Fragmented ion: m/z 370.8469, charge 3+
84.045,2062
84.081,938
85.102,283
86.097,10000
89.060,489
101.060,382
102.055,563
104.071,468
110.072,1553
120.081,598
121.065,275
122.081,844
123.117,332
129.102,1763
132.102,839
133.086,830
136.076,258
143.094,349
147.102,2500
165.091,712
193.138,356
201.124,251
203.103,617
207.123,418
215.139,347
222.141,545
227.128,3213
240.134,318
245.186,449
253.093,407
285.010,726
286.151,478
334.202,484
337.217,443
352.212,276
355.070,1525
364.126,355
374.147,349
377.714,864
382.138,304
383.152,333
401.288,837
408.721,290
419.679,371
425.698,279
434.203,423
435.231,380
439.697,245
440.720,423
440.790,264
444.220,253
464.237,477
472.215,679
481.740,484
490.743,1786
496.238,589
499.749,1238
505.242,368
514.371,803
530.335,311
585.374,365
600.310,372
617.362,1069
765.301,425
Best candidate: TEDHVM[+15.9949]HLL, 0.99
Modified residues: oxidation on M6 | Elemental formula: C47H75N13O16S | Calculated mass: 1109.5175 Da | Cleavages seen: 4 of 8 | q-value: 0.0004 | Taxon: Homo sapiens
Ion assignments: imm(E-18) = 84.045, imm(L/I) = 86.097, imm(E) = 102.055, imm(H) = 110.072, y1 = 132.102, a2 = 203.103, y2 = 245.186, int(EDH-18) = 364.126, int(EDH) = 382.138, y7-64^2 = 408.721, y7^2 = 440.720, y8-18^2 = 496.238, y8^2 = 505.242

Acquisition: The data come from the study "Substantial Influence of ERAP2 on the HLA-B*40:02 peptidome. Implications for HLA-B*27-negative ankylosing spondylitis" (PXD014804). The sample derives from Homo sapiens. Sample details: strain: HMy2.C1R transfected with HLA-B*40:02; material: B lymphoblastoid cells; extract: HLA class I-bound peptides (W6/32 immunoaffinity, acid elution). Keep in mind that nobody digested this sample with a protease before measuring it. The measurements used Q Exactive as the mass spectrometer and HCD for fragmentation.